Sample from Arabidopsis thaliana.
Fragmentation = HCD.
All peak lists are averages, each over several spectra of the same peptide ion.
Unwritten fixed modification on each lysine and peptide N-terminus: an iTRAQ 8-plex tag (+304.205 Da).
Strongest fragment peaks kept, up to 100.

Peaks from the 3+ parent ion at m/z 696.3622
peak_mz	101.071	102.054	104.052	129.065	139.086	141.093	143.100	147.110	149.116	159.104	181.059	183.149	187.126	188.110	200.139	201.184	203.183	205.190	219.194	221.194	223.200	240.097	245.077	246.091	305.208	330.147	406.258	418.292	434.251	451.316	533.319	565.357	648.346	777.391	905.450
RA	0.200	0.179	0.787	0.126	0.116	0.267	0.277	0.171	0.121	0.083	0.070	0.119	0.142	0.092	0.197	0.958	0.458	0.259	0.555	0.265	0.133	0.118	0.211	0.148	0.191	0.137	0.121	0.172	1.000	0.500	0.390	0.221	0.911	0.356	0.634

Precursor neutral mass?
Subtract 1.00728 from the m/z and multiply the result by 3: 2086.065 Da.

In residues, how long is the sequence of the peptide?
Number of residues: 12.

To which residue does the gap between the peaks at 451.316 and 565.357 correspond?
The observed gap, 114.041, agrees with the residue mass of asparagine (N), 114.043.

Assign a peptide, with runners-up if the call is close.
EVDEQMMNIQNK (prob. 99%)

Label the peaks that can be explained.
101.071 (imm Q); 102.054 (imm E); 104.052 (imm M); 245.077 (internal-DE); 246.091 (internal-MN); 305.208 (whole tag); 406.258 (a1); 434.251 (b1); 451.316 (y1); 533.319 (b2); 565.357 (y2); 648.346 (b3); 777.391 (b4); 905.450 (b5)

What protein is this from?
Tubulin beta-4 chain (TUBB4, P24636), residues 325 to 336.

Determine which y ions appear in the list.
y1 and y2.

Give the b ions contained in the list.
b1, b2, b3, b4 and b5.

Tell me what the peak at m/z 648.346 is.
m/z 648.346 corresponds to b3, i.e. the first 3 residues (EVD), charge 1+.